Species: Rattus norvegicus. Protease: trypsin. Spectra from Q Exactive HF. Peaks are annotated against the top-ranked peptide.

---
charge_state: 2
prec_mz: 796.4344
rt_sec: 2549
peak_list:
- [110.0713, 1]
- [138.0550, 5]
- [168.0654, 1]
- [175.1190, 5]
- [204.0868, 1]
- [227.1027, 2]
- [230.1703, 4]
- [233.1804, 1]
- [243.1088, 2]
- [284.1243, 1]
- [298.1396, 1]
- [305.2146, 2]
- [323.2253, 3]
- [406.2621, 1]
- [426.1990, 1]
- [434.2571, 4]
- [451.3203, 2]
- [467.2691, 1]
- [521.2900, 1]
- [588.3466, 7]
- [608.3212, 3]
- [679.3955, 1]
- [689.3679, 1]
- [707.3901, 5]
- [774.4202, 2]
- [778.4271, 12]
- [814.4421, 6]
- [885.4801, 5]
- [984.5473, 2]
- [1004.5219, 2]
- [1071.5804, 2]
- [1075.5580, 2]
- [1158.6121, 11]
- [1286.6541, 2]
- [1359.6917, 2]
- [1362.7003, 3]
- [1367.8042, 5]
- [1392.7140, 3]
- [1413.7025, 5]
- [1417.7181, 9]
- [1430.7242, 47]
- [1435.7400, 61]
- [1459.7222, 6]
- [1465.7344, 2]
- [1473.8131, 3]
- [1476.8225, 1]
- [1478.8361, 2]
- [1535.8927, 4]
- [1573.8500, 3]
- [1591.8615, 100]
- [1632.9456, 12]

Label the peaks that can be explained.
mz,ion
175.1190,y1+
588.3466,y5+
814.4421,y7+
885.4801,y8+
984.5473,y9+
1071.5804,y10+
1158.6121,y11+
434.2571,b1+
521.2900,b2+
608.3212,b3+
707.3901,b4+
778.4271,b5+
1004.5219,b7+
1075.5580,b8+
1286.6541,b10-H2O+
406.2621,a1+
679.3955,a4+
1591.8615,precursor+
305.2146,intact tag

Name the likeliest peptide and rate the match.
{"(tmtpro)-ESSVAPEAQTIR": 0.99}

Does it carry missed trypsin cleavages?
No missed cleavages.

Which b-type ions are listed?
b1, b2, b3, b4, b5, b7 and b8.

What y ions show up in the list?
y1, y5, y7, y8, y9, y10 and y11.